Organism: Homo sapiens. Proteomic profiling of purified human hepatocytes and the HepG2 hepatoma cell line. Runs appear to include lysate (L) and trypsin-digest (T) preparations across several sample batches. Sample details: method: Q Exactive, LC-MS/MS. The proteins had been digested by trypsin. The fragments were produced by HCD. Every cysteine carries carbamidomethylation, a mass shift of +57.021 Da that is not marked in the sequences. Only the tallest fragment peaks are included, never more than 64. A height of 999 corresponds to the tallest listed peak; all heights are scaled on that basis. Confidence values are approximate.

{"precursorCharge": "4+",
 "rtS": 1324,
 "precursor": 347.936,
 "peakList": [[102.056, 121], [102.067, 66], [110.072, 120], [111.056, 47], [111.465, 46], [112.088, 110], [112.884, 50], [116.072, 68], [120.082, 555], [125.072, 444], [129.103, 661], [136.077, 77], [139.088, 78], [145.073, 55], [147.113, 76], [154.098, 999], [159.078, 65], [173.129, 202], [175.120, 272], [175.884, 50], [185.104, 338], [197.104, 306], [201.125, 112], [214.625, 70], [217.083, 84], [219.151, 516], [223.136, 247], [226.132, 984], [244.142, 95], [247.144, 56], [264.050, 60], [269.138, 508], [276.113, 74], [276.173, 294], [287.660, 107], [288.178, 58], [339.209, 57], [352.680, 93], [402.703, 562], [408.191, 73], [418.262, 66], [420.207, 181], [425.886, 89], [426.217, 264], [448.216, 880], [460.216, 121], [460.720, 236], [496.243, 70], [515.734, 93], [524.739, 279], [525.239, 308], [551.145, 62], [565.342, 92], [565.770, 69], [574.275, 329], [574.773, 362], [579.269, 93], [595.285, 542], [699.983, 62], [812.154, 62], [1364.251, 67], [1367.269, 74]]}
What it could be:
- IKVEN[+0.9840]TEENRR | secure, 99%
Theoretical neutral mass: 1387.7056 Da; Cleavages seen: 8 of 10; Taxon: Homo sapiens; Measured neutral mass: 1387.715 Da; Order taken from the database: T6-E7, N9-R10
Matched peaks:
102.06	immonium E
112.09	immonium R-NH3
175.12	y1
214.63	y3-NH3++
223.14	y3++
287.66	y4++
402.70	y6++
425.89	y10+++
460.22	y7++
515.73	y8-H2O++
524.74	y8++
525.24	y8++ isotope
574.28	y9++
574.77	y9++ isotope